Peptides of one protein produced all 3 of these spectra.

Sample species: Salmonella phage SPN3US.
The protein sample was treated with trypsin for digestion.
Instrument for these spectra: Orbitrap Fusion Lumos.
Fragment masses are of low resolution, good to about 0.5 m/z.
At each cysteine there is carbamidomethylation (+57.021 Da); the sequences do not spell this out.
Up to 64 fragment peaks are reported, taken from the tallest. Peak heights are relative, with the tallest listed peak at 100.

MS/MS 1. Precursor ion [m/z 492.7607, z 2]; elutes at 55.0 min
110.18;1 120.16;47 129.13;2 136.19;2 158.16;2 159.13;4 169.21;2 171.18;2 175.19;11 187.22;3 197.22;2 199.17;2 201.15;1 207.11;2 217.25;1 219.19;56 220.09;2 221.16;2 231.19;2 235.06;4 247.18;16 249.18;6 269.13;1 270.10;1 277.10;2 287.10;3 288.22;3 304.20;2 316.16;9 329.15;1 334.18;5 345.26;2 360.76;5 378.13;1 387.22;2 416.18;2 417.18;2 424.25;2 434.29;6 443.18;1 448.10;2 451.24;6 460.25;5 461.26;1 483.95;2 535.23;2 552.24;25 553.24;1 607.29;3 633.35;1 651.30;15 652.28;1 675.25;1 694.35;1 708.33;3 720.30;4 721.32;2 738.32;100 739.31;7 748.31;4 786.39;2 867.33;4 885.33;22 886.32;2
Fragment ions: immonium F 120.16; y1 175.19; a2 219.19; b2 247.18; y2-NH3 287.10; y2 304.20; b3-H2O 316.16; b3 334.18; y3 451.24; y4-NH3 535.23; y4 552.24; y4 iso1 553.24; y5 651.30; y5 iso1 652.28; y6-H2O 720.30; y6 738.32; y6 iso1 739.31; y7-H2O 867.33; y7 885.33; y7 iso1 886.32
Suggested sequence: VFSVTFER
Probability: 0.99

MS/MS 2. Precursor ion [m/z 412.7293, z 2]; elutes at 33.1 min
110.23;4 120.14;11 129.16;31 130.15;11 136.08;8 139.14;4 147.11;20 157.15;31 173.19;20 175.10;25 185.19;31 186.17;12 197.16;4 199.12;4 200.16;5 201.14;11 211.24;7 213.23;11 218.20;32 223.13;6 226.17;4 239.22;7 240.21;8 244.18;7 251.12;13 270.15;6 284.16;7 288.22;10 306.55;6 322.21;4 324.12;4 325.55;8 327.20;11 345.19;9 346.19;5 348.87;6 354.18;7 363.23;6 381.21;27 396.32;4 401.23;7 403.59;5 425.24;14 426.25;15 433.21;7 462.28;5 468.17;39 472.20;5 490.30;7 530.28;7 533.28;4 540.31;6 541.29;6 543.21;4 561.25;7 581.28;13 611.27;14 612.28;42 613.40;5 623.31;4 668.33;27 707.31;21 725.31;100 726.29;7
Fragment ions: a2 129.16; immonium Y 136.08; b2-H2O 139.14; y1 147.11; b2 157.15; y2-H2O 200.16; y2-NH3 201.14; y2 218.20; b3-H2O 226.17; b3 244.18; y3 381.21; b5-H2O 426.25; y4 468.17; y5 581.28; y6 668.33; y7-H2O 707.31; y7 725.31; y7 iso1 726.29
Suggested sequence: VGSLSYAK
Probability: 0.99

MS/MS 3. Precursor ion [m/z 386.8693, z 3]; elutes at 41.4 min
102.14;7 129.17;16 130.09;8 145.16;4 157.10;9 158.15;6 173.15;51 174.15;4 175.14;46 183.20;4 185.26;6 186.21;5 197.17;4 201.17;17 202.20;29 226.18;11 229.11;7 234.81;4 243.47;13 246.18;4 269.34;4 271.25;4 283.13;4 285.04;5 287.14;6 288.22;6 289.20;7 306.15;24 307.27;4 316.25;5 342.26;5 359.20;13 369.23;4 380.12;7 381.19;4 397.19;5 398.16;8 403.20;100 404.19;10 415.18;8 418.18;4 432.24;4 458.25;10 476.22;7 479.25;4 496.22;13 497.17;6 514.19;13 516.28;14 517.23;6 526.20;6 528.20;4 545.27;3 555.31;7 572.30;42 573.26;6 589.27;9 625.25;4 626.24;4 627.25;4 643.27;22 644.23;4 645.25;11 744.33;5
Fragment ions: y1-H2O 157.10; b2 173.15; y1 175.14; y3(2+) 202.20; b3 287.14; y2 306.15; b4-H2O 397.19; b4-NH3 398.16; y3 403.20; y3 iso1 404.19; b4 415.18; b5-H2O 496.22; b5 514.19; y4 516.28; y4 iso1 517.23; b6-H2O 625.25; b6 643.27; b6 iso1 644.23; y5 645.25; y6 744.33
Suggested sequence: DGNKVELPMR
Probability: 0.99

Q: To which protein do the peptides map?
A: Putative virion structural protein 4 (SPN3US_0050, G5DEE3).

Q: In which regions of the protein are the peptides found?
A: VFSVTFER (171-178), DGNKVELPMR (179-188), VGSLSYAK (223-230).

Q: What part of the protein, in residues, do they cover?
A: 7% of the protein: 26 of 372 residues.